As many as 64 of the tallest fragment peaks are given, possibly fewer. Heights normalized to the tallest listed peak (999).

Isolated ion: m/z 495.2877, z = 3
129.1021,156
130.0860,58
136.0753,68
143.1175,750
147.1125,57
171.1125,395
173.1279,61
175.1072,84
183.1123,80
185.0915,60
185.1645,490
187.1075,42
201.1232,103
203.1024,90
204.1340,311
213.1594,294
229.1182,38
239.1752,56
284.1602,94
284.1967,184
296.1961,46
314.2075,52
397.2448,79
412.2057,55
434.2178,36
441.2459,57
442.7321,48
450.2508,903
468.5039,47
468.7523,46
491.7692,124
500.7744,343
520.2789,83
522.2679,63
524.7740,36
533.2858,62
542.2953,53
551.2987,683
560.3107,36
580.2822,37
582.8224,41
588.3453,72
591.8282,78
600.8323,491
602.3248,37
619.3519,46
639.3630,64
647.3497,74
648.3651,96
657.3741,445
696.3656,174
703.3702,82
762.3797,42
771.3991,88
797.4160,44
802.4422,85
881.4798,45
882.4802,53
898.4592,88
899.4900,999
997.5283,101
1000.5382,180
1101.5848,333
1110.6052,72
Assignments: y8 = 899.49, y8^2 = 450.25, a2 = 143.12, y10^2 = 551.30, y11^2 = 600.83, int VI-28 = 185.16, y12^2 = 657.37, b2 = 171.11, y9^2 = 500.77, y10 = 1101.58, y2 = 204.13, int VI = 213.16, b3 = 284.20, y9 = 1000.54, int PVDRLD = 696.37, y1-18 = 129.10, y9-18^2 = 491.77, int VT = 201.12, y12-18^2 = 648.37, int TT = 203.10, y7 = 802.44, int TT-28 = 175.11, y6 = 703.37, int VT-18 = 183.11, y11-18^2 = 591.83, y5 = 588.35, int VT-28 = 173.13, int TT-18 = 185.09, y1-17 = 130.09, y8-18^2 = 441.25, y1 = 147.11, y10-18^2 = 542.30, int IVT = 314.21, int IVT-18 = 296.20, y8-18 = 881.48, y2-17 = 187.11, int LD = 229.12
Shortlist: {"AVIVTTPVDRLDGK": 0.99}
Modifications: none
Elemental formula: C65H114N18O21
Theoretical neutral mass: 1482.8406 Da
Intensity explained: 84%
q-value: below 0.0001
From protein: CobW/P47K family protein (CLOSTASPAR_04292, C0D4U6)
Location: 176-189
Protein's organism: [Clostridium] asparagiforme
Neutral mass: 1482.841 Da
Residues the ladder does not order: A1-V2, R10-D12

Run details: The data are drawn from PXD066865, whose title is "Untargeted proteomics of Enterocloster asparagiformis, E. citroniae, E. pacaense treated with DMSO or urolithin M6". Enzyme: trypsin. Instrument of acquisition: Orbitrap Fusion.